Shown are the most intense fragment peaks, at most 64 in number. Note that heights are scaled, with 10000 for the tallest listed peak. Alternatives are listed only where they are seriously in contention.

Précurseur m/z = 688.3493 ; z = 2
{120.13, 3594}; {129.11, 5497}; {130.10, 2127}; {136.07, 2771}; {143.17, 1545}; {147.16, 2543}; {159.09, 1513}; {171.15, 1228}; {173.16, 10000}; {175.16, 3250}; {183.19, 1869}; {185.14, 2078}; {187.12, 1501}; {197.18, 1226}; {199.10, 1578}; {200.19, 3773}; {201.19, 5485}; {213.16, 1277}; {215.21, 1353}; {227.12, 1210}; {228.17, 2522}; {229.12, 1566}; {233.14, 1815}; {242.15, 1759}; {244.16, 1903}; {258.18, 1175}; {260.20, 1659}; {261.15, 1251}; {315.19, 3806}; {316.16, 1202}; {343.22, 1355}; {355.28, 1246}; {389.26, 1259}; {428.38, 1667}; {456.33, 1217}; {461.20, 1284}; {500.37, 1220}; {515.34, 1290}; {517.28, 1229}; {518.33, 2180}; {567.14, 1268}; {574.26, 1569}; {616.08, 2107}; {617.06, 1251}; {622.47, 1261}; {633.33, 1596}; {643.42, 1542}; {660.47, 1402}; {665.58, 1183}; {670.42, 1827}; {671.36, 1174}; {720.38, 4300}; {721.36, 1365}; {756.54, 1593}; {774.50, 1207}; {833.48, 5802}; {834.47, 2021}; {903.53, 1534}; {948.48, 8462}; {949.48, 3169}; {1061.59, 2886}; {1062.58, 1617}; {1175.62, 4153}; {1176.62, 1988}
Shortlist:
#1 SLNLDLSDEELK	0.99
Modifications: none
Calculated monoisotopic mass: 1374.6878 Da
Cleavages seen: 10 of 11
Labelled peaks: y1-H2O at 129.11; y1 at 147.16; a2 at 173.16; b2-H2O at 183.19; b2 at 201.19; y2-H2O at 242.15; y2 at 260.20; b3 at 315.19; y3 at 389.26; b4 at 428.38; a5 at 515.34; y4 at 518.33; y5 at 633.33; y6 at 720.38; y6 13C at 721.36; y7 at 833.48; y7 13C at 834.47; y8 at 948.48; y8 13C at 949.48; y9 at 1061.59; y9 13C at 1062.58; y10 at 1175.62; y10 13C at 1176.62

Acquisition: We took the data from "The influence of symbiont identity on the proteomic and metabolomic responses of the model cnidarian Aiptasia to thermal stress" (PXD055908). The sample was sourced from Exaiptasia diaphana. The study asks how the identity of the dinoflagellate symbiont (native Breviolum minutum versus non-native Symbiodinium microadriaticum or Durusdinium trenchii) shapes the host proteome and metabolome response of the anemone Aiptasia to heat stress. Inoculated anemones were kept at control temperature or ramped to 32 °C, with 5 replicate jars per symbiont and temperature, and the host fraction was analysed. The enzyme used for digestion was trypsin. Fragment spectra were generated by HCD and measured on Orbitrap Fusion Lumos. MS2 resolution: low (0.5 m/z tolerance).